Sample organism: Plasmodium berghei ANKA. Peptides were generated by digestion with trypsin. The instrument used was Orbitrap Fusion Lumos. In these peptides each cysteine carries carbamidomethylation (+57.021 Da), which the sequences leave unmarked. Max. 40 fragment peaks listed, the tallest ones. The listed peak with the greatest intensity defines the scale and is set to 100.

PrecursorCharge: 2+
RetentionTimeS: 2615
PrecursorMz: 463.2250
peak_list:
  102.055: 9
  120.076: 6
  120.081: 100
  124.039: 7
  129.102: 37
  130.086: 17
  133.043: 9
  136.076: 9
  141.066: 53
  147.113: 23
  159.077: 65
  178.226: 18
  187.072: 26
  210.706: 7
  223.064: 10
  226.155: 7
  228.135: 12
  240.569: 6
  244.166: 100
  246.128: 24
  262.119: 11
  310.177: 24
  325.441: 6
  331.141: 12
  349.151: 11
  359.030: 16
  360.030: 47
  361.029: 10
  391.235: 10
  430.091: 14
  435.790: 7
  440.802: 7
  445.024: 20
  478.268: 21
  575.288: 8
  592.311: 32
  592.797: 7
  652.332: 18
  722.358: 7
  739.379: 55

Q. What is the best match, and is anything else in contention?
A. GEFNSFPK (prob. 0.99)

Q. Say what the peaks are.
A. 102.055 imm E | 120.081 imm F | 129.102 y1-H2O+ | 130.086 y1-NH3+ | 147.113 y1+ | 159.077 a2+ | 187.072 b2+ | 226.155 y2-H2O+ | 244.166 y2+ | 262.119 internal FN | 331.141 internal FNS-H2O | 349.151 internal FNS | 391.235 y3+ | 478.268 y4+ | 575.288 y5-NH3+ | 592.311 y5+ | 722.358 y6-NH3+ | 739.379 y6+